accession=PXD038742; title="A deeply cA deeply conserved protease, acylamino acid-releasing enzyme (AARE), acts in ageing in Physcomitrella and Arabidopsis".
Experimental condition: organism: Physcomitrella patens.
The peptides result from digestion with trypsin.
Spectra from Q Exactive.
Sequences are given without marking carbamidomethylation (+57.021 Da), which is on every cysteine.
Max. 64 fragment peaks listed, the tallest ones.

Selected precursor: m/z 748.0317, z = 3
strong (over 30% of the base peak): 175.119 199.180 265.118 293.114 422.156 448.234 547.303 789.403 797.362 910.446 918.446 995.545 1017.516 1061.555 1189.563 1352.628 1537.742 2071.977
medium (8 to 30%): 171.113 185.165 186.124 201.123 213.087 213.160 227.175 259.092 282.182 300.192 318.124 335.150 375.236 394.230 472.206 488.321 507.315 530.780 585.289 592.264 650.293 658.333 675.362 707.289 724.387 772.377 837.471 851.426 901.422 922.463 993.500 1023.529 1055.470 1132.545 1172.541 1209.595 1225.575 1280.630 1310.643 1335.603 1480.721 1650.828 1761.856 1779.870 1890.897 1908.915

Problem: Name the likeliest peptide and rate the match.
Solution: AVYEELGKYGDVENQVLCR [very high, 99%]

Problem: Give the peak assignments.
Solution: 175.119 -> y1 +R | 335.150 -> y2 +C | 448.234 -> y3 +L | 547.303 -> y4 +V | 675.362 -> y5 +Q | 789.403 -> y6 +N | 918.446 -> y7 +E | 1017.516 -> y8 +V | 1132.545 -> y9 +D | 1189.563 -> y10 +G | 1352.628 -> y11 +Y | 1480.721 -> y12 +K | 1537.742 -> y13 +G | 1650.828 -> y14 +L | 1779.870 -> y15 +E | 1908.915 -> y16 +E | 2071.977 -> y17 +Y | 171.113 -> b2 +AV | 592.264 -> b5 +YEE | 1225.575 -> b11 | 318.124 -> y2-NH3 | 658.333 -> y5-NH3 | 772.377 -> y6-NH3 | 901.422 -> y7-NH3 | 1172.541 -> y10-NH3 | 1335.603 -> y11-NH3 | 1761.856 -> y15-H2O | 185.165 -> VL-CO internal | 186.124 -> GK internal | 213.160 -> VL internal | 259.092 -> EE internal | 265.118 -> YE-CO internal | 293.114 -> YE internal | 422.156 -> YEE internal
Likely interfering peptide: SPTGEIIFGGETMR, 2+, precursor 747.87. Ions: 472.206 -> b5 | 585.289 -> b6 | 650.293 -> y6 | 797.362 -> y7 | 910.446 -> y8 | 1023.529 -> y9 | 1209.595 -> y11 | 1310.643 -> y12